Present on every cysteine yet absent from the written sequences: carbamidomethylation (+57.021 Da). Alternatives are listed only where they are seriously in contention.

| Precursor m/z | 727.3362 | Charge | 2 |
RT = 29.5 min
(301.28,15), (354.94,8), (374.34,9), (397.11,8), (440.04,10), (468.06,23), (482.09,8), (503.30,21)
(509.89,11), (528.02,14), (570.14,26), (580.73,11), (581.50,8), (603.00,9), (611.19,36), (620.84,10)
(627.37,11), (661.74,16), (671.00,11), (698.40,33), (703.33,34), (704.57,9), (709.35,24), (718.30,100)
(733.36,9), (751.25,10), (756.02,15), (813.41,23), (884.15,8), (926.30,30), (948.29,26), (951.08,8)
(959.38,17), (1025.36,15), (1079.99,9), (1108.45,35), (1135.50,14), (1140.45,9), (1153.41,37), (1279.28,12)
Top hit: MTLCNMSIEGAAR, 99%
Modifications: only the fixed ones
Elemental formula: C57H100N18O20S3
Calculated monoisotopic mass: 1452.6523 Da
Intensity explained: 43%
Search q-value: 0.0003
Source protein: 3-isopropylmalate dehydratase large subunit (leuC, B2UPW8)
Organism: Akkermansia muciniphila
Neutral mass: 1452.658 Da
Order not shown by the fragments: N5-M6, S7-I8, G10-A12
Fragment annotation: 374.34 is y4, 503.30 is y5, 611.19 is y11^2+, 661.74 is y12^2+, 703.33 is y7, 718.30 is precursor-18^2+, 733.36 is b6-18, 751.25 is b6, 948.29 is y9, 951.08 is b8, 1108.45 is y10, 1279.28 is b12

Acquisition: The sample material stems from Akkermansia muciniphila ATCC BAA-835. Sample details: strain: Muc T (ATCC BAA-835); material: cells; genotype: wild type; medium: basal medium with 0.5% purified mucin; time: 15 h. The sample was digested using trypsin. Fragment spectra were generated by CID and measured on LTQ Orbitrap. Fragment tolerance: 0.5 m/z.